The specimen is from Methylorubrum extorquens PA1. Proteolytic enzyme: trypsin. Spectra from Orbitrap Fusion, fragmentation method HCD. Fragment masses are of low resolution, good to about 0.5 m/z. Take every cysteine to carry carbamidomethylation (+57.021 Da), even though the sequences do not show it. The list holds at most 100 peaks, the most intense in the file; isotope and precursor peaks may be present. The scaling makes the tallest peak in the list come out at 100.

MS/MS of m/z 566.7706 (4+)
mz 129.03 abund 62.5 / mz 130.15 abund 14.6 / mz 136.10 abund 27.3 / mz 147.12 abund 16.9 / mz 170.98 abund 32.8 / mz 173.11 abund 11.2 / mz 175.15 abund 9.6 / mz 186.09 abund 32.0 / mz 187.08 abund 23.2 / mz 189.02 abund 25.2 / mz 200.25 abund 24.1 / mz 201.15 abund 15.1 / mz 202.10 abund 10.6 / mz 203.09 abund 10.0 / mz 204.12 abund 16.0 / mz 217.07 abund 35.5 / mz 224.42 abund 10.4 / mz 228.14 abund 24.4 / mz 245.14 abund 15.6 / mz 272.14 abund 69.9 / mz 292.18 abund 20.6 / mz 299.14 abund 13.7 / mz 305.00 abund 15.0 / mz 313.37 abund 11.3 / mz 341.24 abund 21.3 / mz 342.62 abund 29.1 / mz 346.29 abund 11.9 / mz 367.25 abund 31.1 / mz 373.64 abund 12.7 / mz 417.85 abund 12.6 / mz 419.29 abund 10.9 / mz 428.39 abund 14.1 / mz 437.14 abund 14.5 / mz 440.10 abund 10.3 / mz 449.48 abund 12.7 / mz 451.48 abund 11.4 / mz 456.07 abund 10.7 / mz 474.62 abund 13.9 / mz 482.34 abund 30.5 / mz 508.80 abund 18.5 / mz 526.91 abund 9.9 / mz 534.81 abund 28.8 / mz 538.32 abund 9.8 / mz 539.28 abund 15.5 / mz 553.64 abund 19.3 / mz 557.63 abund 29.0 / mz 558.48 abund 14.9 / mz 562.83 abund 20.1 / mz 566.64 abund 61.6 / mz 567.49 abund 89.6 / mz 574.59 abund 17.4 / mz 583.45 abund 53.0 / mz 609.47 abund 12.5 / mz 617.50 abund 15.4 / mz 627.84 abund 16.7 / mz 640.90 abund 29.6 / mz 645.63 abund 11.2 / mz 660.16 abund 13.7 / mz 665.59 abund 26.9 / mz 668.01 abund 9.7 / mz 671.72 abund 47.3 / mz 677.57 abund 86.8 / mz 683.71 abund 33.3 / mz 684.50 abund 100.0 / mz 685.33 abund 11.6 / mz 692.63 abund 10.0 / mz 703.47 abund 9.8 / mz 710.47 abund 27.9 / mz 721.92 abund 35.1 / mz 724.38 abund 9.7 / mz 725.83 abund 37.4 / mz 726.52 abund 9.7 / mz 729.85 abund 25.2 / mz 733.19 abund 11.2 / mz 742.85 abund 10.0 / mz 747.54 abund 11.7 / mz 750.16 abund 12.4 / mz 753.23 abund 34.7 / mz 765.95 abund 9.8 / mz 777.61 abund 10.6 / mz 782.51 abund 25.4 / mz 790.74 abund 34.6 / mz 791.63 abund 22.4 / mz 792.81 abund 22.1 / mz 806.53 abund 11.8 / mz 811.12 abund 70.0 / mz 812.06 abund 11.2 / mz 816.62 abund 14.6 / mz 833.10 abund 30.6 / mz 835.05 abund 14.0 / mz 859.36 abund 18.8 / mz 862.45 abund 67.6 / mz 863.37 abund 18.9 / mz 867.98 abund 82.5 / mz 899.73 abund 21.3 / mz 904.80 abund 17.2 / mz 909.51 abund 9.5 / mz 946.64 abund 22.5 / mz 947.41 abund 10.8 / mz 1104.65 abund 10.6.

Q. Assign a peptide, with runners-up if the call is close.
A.
#1 TDEGKIYQRPFGGMTTDYGK, 0.99

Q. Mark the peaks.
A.
y6: 684.50
y14++: 811.12
y5: 583.45
b13++: 725.83
b2: 217.07
y19+++: 721.92
b14++: 790.74
y18+++: 683.71
y3: 367.25
y4: 482.34
immonium Y: 136.10
y12++: 665.59
y1: 147.12
y2: 204.12
b3: 346.29
y6 M+1: 685.33